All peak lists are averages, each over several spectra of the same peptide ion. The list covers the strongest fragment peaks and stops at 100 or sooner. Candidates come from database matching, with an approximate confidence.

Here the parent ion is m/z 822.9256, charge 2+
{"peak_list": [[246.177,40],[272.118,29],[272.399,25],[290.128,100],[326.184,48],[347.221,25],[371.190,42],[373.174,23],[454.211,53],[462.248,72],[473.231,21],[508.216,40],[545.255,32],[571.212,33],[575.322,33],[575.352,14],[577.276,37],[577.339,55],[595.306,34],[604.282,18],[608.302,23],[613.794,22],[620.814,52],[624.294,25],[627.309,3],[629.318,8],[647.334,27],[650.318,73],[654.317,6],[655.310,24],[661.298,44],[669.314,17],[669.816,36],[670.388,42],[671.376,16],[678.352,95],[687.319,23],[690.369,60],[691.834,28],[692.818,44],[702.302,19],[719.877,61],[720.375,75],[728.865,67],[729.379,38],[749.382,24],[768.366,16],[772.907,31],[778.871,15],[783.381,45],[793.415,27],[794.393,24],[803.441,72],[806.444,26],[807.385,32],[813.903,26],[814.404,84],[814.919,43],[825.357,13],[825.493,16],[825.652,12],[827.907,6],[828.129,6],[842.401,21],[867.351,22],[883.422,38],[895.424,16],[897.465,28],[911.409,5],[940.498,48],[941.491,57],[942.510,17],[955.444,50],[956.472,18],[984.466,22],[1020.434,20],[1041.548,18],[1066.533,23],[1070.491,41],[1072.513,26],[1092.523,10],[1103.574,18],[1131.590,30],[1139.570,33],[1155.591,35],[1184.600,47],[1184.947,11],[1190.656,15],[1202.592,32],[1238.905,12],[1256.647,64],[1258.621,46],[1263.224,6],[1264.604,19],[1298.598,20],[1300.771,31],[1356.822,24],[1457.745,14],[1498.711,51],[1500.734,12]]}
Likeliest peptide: TSTVTNTHLDLDTVK
Conf.: almost certain, 99%
Could also be: none close
Explained intensity: 43%
Assignments:
y2 246.177
b3-18 272.118
b3 290.128
y3 347.221
b4-18 371.190
y4 462.248
y5 575.322
b6 604.282
y12(2+) 678.352
b7-18 687.319
y6 690.369
b13-17(2+) 691.834
y13-18(2+) 719.877
y13-17(2+) 720.375
y13(2+) 728.865
y13(2+) M+1 729.379
y7 803.441
precursor-18(2+) 813.903
precursor-17(2+) 814.404
precursor-17(2+) M+1 814.919
b8-17 825.357
b8 842.401
y8 940.498
b9 955.444
y9 1041.548
b10 1070.491
y10 1155.591
y11 1256.647
b12 1298.598
b14 1498.711

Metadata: The analysed material came from Zea mays. Peptides were fragmented with CID.